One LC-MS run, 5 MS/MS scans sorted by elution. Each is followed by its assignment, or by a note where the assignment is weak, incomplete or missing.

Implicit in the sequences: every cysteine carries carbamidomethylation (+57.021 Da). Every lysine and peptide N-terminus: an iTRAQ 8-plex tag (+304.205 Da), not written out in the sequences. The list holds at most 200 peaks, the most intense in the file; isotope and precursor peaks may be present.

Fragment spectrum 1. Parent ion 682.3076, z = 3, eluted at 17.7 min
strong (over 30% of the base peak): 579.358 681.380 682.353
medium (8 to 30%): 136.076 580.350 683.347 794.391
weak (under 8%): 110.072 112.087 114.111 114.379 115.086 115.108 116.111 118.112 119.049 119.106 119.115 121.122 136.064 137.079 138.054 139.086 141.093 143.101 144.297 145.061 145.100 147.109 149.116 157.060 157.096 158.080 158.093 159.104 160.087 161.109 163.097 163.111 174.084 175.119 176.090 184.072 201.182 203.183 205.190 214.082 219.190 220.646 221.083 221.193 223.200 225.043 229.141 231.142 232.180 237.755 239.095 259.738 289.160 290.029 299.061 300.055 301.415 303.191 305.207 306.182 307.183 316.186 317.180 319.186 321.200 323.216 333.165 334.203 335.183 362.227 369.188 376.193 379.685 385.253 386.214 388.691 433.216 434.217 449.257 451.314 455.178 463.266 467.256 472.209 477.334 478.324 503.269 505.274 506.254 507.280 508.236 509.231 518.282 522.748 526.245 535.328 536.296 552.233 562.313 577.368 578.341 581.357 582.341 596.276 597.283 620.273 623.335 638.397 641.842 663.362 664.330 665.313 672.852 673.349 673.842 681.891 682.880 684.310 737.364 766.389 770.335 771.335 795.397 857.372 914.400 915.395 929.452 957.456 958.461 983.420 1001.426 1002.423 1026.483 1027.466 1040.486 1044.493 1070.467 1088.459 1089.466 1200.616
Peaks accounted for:
175.12 y1+ +R
289.16 y3+ +GG
376.19 y4+ +S
433.22 y5+ +G
596.28 y6+ +Y
770.34 y8+ +SS
857.37 y9+ +S
914.40 y10+ +G
1001.43 y11+ +S
1088.46 y12+ +S
362.23 b1+ +G
449.26 b2+ +S
536.30 b3+ +S
623.34 b4+ +S
737.36 b6+ +GG
794.39 b7+ +G
957.46 b8+ +Y
1044.49 b9+ +S
158.09 y1-NH3+
983.42 y11-H2O+
1070.47 y12-H2O+
518.28 b3-H2O+
1026.48 b9-H2O+
112.09 imm R-NH3
136.08 imm Y
114.11 reporter ion
115.11 reporter ion
116.11 reporter ion
118.11 reporter ion
119.11 reporter ion
119.12 reporter ion
121.12 reporter ion
137.08 imm Y 13C
434.22 y5+ 13C
597.28 y6+ 13C
771.34 y8+ 13C
795.40 b7+ 13C
915.40 y10+ 13C
958.46 b8+ 13C
1002.42 y11+ 13C
1089.47 y12+ 13C
Peptide call: GSSSGGGYSSGSSSYGSGGR
Estimated probability: 0.99
Alternative assignments: none found

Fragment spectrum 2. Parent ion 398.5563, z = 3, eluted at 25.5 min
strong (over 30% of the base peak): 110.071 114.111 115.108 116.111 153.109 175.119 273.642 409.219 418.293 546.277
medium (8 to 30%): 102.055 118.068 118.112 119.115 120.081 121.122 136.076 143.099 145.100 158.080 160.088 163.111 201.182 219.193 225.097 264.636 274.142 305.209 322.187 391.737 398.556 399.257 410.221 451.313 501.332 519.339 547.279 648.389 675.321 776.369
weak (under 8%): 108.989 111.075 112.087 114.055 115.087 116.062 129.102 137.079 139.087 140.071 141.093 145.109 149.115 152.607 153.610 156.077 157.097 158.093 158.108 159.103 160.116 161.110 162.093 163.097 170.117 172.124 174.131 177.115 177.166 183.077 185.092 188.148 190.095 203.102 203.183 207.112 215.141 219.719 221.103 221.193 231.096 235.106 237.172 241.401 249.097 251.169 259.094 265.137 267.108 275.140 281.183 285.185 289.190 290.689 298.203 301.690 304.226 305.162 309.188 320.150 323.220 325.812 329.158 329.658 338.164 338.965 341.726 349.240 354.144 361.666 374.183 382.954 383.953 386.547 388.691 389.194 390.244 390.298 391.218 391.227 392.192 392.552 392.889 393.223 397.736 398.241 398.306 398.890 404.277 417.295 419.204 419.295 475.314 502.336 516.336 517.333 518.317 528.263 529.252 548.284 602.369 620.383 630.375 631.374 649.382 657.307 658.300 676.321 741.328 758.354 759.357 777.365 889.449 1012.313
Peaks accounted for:
175.12 y1+ +R
322.19 y2+ +F
409.22 y3+ +S
546.28 y4+ +H
273.64 y4++
675.32 y5+ +E
338.16 y5++
776.37 y6+ +T
388.69 y6++
418.29 b1+ +L
519.34 b2+ +T
648.39 b3+ +E
393.22 b4++ +H
158.09 y1-NH3+
305.16 y2-NH3+
392.19 y3-NH3+
528.26 y4-H2O+
529.25 y4-NH3+
264.64 y4-H2O++
657.31 y5-H2O+
658.30 y5-NH3+
329.16 y5-H2O++
758.35 y6-H2O+
501.33 b2-H2O+
630.38 b3-H2O+
390.30 a1+
392.55 precursor-H2O+++
398.56 precursor+++
203.10 int TE-CO
207.11 int SF-CO
225.10 int HS
231.10 int TE
235.11 int SF
249.10 int EH-H2O
267.11 int EH
354.14 int EHS
102.06 imm E
110.07 imm H
112.09 imm R-NH3
114.11 reporter ion
115.11 reporter ion
116.11 reporter ion
118.11 reporter ion
119.12 reporter ion
121.12 reporter ion
111.08 imm H 13C
265.14 y4-H2O++ 13C
274.14 y4++ 13C
329.66 y5-H2O++ 13C
392.89 precursor-H2O+++ 13C
398.89 precursor+++ 13C
410.22 y3+ 13C
419.30 b1+ 13C
502.34 b2-H2O+ 13C
547.28 y4+ 13C
548.28 y4+ 13C2
676.32 y5+ 13C
Peptide call: LTEHSFR
Estimated probability: 0.99
Alternative assignments: none found

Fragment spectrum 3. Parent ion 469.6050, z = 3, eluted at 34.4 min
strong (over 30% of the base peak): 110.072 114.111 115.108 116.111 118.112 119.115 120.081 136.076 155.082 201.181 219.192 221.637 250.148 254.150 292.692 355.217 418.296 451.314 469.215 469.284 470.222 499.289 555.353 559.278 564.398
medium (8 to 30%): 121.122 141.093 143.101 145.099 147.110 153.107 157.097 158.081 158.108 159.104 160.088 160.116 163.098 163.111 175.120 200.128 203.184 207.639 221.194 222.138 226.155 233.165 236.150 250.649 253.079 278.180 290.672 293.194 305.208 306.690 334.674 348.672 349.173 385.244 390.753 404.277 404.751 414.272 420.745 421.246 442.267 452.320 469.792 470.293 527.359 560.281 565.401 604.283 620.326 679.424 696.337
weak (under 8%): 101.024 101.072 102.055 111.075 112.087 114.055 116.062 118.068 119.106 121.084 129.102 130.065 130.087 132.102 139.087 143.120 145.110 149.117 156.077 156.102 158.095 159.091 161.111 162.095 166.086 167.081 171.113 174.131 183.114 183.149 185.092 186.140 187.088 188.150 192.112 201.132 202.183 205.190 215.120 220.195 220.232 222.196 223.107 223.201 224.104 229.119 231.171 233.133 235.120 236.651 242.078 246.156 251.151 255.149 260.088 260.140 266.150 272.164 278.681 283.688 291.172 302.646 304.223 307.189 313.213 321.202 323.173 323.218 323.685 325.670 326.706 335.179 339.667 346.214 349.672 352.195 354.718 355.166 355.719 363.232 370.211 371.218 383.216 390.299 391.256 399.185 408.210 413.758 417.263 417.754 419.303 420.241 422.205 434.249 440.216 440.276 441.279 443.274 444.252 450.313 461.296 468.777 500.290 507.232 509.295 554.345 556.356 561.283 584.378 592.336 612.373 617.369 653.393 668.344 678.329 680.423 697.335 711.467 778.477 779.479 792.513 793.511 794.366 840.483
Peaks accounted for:
451.31 y1+ +K
442.27 b1+ +H
221.64 b1++
555.35 b2+ +I
278.18 b2++
612.37 b3+ +G
306.69 b3++
355.22 b4++ +P
346.21 b4-H2O++
414.27 a1+
527.36 a2+
584.38 a3+
110.07 imm H
114.11 reporter ion
115.11 reporter ion
116.11 reporter ion
118.11 reporter ion
119.11 reporter ion
119.12 reporter ion
121.12 reporter ion
111.08 imm H 13C
222.14 b1++ 13C
278.68 b2++ 13C
307.19 b3++ 13C
355.72 b4++ 13C
443.27 b1+ 13C
452.32 y1+ 13C
556.36 b2+ 13C
Peptide call: HIGPSCK
Estimated probability: 0.60
Alternative assignments: none found

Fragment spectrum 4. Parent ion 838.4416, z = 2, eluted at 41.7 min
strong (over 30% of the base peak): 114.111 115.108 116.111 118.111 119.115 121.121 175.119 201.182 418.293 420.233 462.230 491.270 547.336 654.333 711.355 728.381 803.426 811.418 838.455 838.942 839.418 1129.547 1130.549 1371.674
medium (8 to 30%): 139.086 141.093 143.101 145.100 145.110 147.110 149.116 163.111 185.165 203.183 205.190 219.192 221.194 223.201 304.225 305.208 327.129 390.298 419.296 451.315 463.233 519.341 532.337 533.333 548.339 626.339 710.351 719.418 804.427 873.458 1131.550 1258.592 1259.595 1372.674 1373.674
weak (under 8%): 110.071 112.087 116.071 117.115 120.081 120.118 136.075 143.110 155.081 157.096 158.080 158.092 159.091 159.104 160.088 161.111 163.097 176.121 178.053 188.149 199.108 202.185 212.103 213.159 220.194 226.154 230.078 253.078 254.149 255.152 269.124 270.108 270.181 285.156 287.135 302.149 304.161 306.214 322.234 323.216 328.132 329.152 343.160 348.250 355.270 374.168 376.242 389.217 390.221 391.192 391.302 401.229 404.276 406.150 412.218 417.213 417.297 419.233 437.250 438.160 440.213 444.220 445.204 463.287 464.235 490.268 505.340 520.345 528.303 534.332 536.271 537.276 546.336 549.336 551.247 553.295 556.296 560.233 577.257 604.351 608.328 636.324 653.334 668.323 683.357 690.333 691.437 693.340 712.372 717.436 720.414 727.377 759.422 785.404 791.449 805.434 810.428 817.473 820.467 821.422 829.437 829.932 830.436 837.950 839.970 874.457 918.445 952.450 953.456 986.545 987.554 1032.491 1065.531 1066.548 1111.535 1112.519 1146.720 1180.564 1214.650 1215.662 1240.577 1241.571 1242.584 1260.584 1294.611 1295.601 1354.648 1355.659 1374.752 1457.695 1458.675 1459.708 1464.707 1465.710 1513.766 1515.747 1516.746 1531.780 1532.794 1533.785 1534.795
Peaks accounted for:
175.12 y1+ +R
304.16 y2+ +E
391.19 y3+ +S
462.23 y4+ +A
577.26 y5+ +D
690.33 y6+ +L
803.43 y7+ +I
918.45 y8+ +D
1032.49 y9+ +N
1129.55 y10+ +P
1258.59 y11+ +E
418.29 b1+ +L
547.34 b2+ +E
873.46 b5+ +PND
986.55 b6+ +I
1214.65 b8+ +LD
158.09 y1-NH3+
287.14 y2-NH3+
374.17 y3-NH3+
444.22 y4-H2O+
445.20 y4-NH3+
560.23 y5-NH3+
785.40 y7-H2O+
1111.54 y10-H2O+
1112.52 y10-NH3+
1240.58 y11-H2O+
390.30 a1+
519.34 a2+
829.44 precursor-H2O++
829.93 precursor-NH3++
327.13 int PND
343.16 int NDI
440.21 int PNDI
553.30 int PNDIL
668.32 int PNDILD
112.09 imm R-NH3
114.11 reporter ion
115.11 reporter ion
116.11 reporter ion
117.12 reporter ion
118.11 reporter ion
119.12 reporter ion
120.12 reporter ion
121.12 reporter ion
176.12 y1+ 13C
328.13 int PND 13C
391.30 a1+ 13C
419.30 b1+ 13C
463.23 y4+ 13C
464.24 y4+ 13C2
520.35 a2+ 13C
548.34 b2+ 13C
804.43 y7+ 13C
805.43 y7+ 13C2
830.44 precursor-NH3++ 13C
874.46 b5+ 13C
987.55 b6+ 13C
1130.55 y10+ 13C
1131.55 y10+ 13C2
1215.66 b8+ 13C
1241.57 y11-H2O+ 13C
1242.58 y11-H2O+ 13C2
1259.60 y11+ 13C
Peptide call: LEPNDILDASER
Estimated probability: 0.99
Alternative assignments: none found

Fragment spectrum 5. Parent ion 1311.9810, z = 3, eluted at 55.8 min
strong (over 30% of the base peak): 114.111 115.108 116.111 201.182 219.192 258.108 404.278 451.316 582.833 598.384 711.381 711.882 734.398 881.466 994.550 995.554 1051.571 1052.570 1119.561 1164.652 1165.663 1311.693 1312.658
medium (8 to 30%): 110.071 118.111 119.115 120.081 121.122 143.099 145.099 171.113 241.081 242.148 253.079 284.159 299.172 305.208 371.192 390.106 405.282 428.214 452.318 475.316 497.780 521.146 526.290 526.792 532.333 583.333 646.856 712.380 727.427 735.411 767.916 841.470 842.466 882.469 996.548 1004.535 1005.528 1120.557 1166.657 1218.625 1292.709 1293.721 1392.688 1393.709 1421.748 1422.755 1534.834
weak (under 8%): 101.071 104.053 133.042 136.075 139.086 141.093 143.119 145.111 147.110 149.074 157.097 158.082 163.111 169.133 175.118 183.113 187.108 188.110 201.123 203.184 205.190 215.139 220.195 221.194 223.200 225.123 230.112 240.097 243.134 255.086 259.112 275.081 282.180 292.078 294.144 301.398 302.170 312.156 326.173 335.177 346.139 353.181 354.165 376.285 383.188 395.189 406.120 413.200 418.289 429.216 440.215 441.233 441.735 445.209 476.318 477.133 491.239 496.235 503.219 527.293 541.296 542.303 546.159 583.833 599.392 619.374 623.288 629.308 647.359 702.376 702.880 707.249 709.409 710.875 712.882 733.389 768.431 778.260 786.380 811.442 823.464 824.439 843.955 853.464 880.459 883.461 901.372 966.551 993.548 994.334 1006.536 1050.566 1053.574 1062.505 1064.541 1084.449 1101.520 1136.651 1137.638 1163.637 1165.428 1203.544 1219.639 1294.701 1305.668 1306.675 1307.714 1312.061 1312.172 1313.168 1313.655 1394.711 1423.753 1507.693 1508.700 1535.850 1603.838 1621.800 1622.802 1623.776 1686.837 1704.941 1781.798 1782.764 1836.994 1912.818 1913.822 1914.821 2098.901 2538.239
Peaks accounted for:
451.32 y1+ +K
598.38 y2+ +F
727.43 y3+ +E
841.47 y4+ +N
1004.54 y5+ +Y
1119.56 y6+ +D
1218.63 y7+ +V
1305.67 y8+ +S
1392.69 y9+ +S
1507.69 y10+ +D
1781.80 y12+ +CN
1912.82 y13+ +M
2098.90 y15+ +SV
404.28 b1+ +V
475.32 b2+ +A
532.33 b3+ +G
619.37 b4+ +S
734.40 b5+ +D
881.47 b6+ +F
994.55 b7+ +I
1051.57 b8+ +G
1164.65 b9+ +L
1292.71 b10+ +Q
1421.75 b11+ +E
1534.83 b12+ +L
709.41 y3-H2O+
823.46 y4-H2O+
824.44 y4-NH3+
1603.84 b13-H2O+
376.29 a1+
853.46 a6+
966.55 a7+
1136.65 a9+
143.12 int IG-CO
171.11 int IG
183.11 int LS-H2O
187.11 int SV
201.12 int LS
215.14 int TI
225.12 int EL-H2O
230.11 int QE-CO
240.10 int QE-H2O
242.15 int LQ
243.13 int EL
258.11 int QE
275.08 int CN
284.16 int LST-H2O
292.08 int MC
299.17 int GLQ
302.17 int LST
353.18 int LQE-H2O
371.19 int LQE
390.11 int CND
406.12 int MCN
428.21 int GLQE
521.15 int MCND
101.07 imm Q
104.05 imm M
133.04 imm C(cam)
136.08 imm Y
114.11 reporter ion
115.11 reporter ion
116.11 reporter ion
118.11 reporter ion
119.12 reporter ion
121.12 reporter ion
259.11 int QE 13C
405.28 b1+ 13C
429.22 int GLQE 13C
452.32 y1+ 13C
476.32 b2+ 13C
599.39 y2+ 13C
842.47 y4+ 13C
882.47 b6+ 13C
995.55 b7+ 13C
1052.57 b8+ 13C
1053.57 b8+ 13C2
1120.56 y6+ 13C
1165.66 b9+ 13C
1166.66 b9+ 13C2
1293.72 b10+ 13C
1306.68 y8+ 13C
1422.76 b11+ 13C
1423.75 b11+ 13C2
1508.70 y10+ 13C
1535.85 b12+ 13C
1913.82 y13+ 13C
1914.82 y13+ 13C2
Peptide call: VAGSDFIGLQELSTISVMCNDSSVDYNEFK
Estimated probability: 0.99
Alternative assignments: none found

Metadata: Sample origin: Penaeus vannamei. Sample details: material: hepatopancreas; treatment: white spot syndrome virus infection; time: 12 h post infection. Enzymatic digestion was performed using trypsin. Mass spectrometer: Q Exactive HF.